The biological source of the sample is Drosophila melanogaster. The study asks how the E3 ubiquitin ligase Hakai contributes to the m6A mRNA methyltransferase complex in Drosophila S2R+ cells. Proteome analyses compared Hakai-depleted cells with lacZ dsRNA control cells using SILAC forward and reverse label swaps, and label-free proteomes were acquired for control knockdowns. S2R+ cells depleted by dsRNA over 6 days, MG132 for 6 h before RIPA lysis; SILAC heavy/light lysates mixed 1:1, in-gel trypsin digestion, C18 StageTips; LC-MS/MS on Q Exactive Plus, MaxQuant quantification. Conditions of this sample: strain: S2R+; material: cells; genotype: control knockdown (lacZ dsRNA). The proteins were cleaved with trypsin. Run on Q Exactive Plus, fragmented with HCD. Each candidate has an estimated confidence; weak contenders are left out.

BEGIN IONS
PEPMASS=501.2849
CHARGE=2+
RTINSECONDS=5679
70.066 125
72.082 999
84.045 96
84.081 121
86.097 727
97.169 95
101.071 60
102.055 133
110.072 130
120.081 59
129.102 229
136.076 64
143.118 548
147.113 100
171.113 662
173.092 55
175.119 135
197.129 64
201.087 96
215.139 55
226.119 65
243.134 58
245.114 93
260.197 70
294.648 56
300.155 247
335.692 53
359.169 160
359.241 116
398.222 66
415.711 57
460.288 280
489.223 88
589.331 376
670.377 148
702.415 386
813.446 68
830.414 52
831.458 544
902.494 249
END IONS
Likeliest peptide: VAELETALR (99%)
PTMs: none; Precursor mass error: -0.1 ppm; Intensity explained: 75%; Bonds covered: 7 of 8; Residues whose order the peaks leave open: A7-L8
Ions assigned: 175.119 is y1, 359.241 is y3, 460.288 is y4, 589.331 is y5, 702.415 is y6, 831.458 is y7, 902.494 is y8, 171.113 is b2, 300.155 is b3, 813.446 is y7-H2O, 143.118 is a2, 173.092 is internal-TA, 201.087 is internal-AE, 215.139 is internal-EL-CO, 243.134 is internal-EL, 72.082 is immonium V, 84.045 is immonium E-H2O, 86.097 is immonium L/I, 102.055 is immonium E